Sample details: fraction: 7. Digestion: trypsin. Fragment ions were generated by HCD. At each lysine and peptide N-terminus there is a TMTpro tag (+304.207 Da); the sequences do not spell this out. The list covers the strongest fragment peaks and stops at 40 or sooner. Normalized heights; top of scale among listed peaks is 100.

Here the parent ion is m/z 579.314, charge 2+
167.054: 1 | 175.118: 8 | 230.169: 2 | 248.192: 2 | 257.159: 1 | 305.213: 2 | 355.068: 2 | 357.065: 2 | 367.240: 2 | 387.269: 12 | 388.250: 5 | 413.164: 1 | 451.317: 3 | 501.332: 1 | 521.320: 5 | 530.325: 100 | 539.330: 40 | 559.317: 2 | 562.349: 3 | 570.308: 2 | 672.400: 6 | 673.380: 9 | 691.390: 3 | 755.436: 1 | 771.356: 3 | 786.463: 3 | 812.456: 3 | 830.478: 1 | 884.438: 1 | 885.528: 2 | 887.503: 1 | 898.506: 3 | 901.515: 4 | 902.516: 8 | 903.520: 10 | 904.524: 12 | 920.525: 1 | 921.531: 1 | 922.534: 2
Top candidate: T[Phospho]LGDLVR - 0.99
Calculated mass: 1156.6178 Da; Share of listed intensity explained: 57%; Bonds covered: 5 of 6; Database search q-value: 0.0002; Measured neutral mass: 1156.613 Da; Stretches of unproven order: G3-D4
Fragment assignments: precursor-H3PO4++ 530.325 | y3+ 387.269 | b4-H3PO4+ 673.380 | y1+ 175.118 | y6+ 672.400 | b5-H3PO4+ 786.463 | b4+ 771.356 | precursor-H2O++ 570.308 | y5+ 559.317 | tag ion 305.213 | b6-H3PO4+ 885.528 | b2-H3PO4+ 501.332 | b5+ 884.438 | y2-NH3+ 257.159